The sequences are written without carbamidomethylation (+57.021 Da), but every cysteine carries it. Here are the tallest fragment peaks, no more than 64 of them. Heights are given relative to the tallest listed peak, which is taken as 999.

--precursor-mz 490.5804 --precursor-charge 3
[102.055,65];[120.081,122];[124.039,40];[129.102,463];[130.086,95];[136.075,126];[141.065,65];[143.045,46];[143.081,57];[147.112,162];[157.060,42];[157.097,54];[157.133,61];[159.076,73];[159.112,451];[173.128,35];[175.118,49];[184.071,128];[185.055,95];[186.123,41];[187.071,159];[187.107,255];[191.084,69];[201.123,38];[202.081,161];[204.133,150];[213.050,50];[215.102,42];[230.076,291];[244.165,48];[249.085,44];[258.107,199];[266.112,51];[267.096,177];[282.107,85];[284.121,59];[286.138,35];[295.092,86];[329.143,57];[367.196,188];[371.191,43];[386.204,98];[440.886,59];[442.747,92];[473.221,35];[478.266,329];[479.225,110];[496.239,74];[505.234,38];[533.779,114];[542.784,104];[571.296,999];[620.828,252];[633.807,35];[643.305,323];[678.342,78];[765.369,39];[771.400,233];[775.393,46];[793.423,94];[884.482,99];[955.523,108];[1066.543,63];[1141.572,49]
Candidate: NDVGEALKFEYGK [0.99]
Formula: C66H100N16O22 | Calculated mass: 1468.7198 Da | Matched intensity: 73% | Backbone bonds with an ion: 12 of 12 | Taxon: Marchantia polymorpha | Observed mass: 1468.719 Da
Annotation:
y1 +K	147.11
y2 +G	204.13
y3 +Y	367.20
y4 +E	496.24
y5 +F	643.31
y6 +K	771.40
y6++	386.20
y7 +L	884.48
y7++	442.75
y8 +A	955.52
y8++	478.27
y9++ +E	542.78
y10 +G	1141.57
y10++	571.30
y11++ +V	620.83
y12++ +D	678.34
b2 +ND	230.08
b3 +V	329.14
b11++	633.81
y1-H2O	129.10
y1-NH3	130.09
y2-H2O	186.12
y2-NH3	187.11
y9-H2O	1066.54
y9-H2O++	533.78
b2-NH3	213.05
a2	202.08
int(VG)	157.10
int(GE-CO)	159.08
int(GE)	187.07
int(DV)	215.10
int(GEA)	258.11
int(VGE)	286.14
int(GEAL)	371.19
Imm-E	102.06
Imm-F	120.08
Imm-Y	136.08

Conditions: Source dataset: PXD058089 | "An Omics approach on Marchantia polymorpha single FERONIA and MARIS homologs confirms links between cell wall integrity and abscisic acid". organism=Marchantia polymorpha. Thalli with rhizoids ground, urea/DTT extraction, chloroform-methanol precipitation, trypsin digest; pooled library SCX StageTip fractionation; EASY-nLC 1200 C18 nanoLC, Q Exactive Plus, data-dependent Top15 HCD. Conditions of this sample: run type: fraction series; material: thallus with rhizoids; pooled conditions: Tak-1, Tak-2, Mpfer-1, Mpmri-1; extract: strong cation exchange fractionation; fraction: SCX fraction 7. Protease for the digest: trypsin. Spectra from Q Exactive Plus, fragmentation method HCD.